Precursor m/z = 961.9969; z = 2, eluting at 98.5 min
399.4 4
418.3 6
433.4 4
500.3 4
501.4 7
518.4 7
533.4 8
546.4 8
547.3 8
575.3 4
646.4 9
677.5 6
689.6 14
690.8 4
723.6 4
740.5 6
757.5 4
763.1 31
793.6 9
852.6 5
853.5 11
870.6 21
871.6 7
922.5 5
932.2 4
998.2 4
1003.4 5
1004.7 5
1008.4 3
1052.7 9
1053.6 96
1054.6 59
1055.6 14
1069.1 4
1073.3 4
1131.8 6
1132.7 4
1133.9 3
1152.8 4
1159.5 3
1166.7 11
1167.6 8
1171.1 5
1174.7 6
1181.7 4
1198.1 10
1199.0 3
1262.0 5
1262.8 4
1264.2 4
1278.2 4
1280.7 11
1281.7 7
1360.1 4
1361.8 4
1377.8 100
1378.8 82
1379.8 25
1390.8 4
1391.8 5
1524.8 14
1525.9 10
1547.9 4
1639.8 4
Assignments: 418.3 [y4]; 533.4 [y5 +D]; 646.4 [y6 +I]; 793.6 [y7 +F]; 1053.6 [y9 +PY]; 1166.7 [y10 +L]; 1280.7 [y11 +N]; 1377.8 [y12 +P]; 689.6 [y12++]; 1524.8 [y13 +F]; 763.1 [y13++]; 1639.8 [y14 +D]; 399.4 [b4]; 546.4 [b5 +F]; 757.5 [b7 +PN]; 870.6 [b8 +L]; 1390.8 [b12]; 740.5 [b7-NH3]; 852.6 [b8-H2O]; 853.5 [b8-NH3]; 518.4 [a5]; 871.6 [b8 iso1]; 1054.6 [y9 iso1]; 1167.6 [y10 iso1]; 1281.7 [y11 iso1]; 1378.8 [y12 iso1]; 1525.9 [y13 iso1]
Matches:
1) LGLDFPNLPYFIDGDVK | 0.99
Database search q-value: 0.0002 | Protein match: glutathione transferase (LOC107050492, A0A8V1AI83) | Protein positions: 76-92

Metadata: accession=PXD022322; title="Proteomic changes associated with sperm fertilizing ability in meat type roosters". The origin of the sample is Gallus gallus. The sample: material: spermatozoa. The sample was digested using trypsin. Mass spectrometer: LTQ Orbitrap Velos. Expect fragment mass errors of up to 0.5 m/z.